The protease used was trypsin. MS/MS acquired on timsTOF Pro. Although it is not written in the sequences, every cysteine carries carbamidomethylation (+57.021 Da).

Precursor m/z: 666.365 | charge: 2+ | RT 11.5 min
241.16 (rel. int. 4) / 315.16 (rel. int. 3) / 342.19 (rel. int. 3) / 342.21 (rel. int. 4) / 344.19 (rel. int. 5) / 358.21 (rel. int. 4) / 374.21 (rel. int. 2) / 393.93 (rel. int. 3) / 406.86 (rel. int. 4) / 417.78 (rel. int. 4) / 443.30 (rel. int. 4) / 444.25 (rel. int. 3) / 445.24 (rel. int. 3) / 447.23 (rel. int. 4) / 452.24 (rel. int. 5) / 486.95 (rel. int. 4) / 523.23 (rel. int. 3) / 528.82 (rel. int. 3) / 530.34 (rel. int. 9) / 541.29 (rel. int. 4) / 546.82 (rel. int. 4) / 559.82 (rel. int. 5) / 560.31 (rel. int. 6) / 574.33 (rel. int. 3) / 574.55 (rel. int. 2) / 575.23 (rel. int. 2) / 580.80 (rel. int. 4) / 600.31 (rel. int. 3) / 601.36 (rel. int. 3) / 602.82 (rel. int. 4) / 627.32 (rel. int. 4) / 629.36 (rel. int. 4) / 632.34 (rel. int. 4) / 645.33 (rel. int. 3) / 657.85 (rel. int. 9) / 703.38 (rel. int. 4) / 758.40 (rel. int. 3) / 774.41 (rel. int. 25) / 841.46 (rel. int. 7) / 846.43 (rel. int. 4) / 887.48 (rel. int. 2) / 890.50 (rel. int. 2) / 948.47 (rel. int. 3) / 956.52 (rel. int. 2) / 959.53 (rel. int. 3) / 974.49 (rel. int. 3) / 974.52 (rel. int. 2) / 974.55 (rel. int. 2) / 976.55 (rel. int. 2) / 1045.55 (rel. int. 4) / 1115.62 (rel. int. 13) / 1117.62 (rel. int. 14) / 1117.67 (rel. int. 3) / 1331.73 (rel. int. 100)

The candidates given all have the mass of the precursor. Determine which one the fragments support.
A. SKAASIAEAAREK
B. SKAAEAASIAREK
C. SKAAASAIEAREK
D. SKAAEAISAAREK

A

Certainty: confident
Ions assigned: 358.21 = b4 | 444.25 = y8^2 | 445.24 = b5 | 541.29 = b6-17 | 574.33 = y5 | 629.36 = b7 | 657.85 = precursor-17^2 | 703.38 = y6 | 758.40 = b8 | 774.41 = y7 | 887.48 = y8 | 956.52 = y9-18 | 974.52 = y9 | 1045.55 = y10 | 1331.73 = precursor